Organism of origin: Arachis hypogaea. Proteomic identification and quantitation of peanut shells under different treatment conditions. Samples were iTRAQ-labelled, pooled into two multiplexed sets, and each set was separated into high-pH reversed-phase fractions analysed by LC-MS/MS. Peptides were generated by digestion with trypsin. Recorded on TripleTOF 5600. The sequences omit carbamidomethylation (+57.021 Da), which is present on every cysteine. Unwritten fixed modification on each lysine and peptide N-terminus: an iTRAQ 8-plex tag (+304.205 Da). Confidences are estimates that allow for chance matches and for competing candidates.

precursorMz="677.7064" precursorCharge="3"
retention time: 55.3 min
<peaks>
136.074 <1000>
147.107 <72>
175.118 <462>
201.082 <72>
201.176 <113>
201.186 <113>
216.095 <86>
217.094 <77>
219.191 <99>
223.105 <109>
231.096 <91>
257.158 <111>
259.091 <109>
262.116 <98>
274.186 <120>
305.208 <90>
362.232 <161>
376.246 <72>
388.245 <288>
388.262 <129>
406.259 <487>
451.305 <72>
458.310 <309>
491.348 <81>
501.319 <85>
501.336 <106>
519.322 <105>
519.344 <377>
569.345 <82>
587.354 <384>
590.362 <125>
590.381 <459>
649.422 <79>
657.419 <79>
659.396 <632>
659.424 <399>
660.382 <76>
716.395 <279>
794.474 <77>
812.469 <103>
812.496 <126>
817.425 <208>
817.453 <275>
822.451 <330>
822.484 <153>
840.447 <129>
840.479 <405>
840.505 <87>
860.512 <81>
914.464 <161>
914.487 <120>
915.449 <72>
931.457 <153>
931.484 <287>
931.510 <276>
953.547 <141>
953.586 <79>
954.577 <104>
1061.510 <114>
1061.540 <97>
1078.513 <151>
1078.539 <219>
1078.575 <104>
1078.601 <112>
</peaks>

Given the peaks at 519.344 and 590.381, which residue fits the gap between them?
A difference of 71.037 is observed; it matches alanine (A), residue mass 71.037.

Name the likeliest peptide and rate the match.
#1 TLASYLFNTEEALVR [confident, 99%]

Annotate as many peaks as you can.
175.118 is y1 | 274.186 is y2 | 458.310 is y4 | 587.354 is y5 | 716.395 is y6 | 817.453 is y7 | 931.484 is y8 | 1078.539 is y9 | 406.259 is b1 | 519.344 is b2 | 590.381 is b3 | 840.479 is b5 | 953.547 is b6 | 257.158 is y2-NH3 | 569.345 is y5-H2O | 914.464 is y8-NH3 | 1061.540 is y9-NH3 | 501.336 is b2-H2O | 659.396 is b4-H2O | 822.451 is b5-H2O | 491.348 is a2 | 231.096 is internal TE | 259.091 is internal EE | 262.116 is internal FN | 136.074 is immonium Y

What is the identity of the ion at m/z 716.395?
m/z 716.395 corresponds to y6, i.e. the last 6 residues (EEALVR), charge 1+.

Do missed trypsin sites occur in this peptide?
No missed cleavages.

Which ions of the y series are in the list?
y1, y2, y4, y5, y6, y7, y8 and y9.

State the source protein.
Clp R domain-containing protein (Ahy_A04g017565, A0A445DBG1), residues 704 to 718.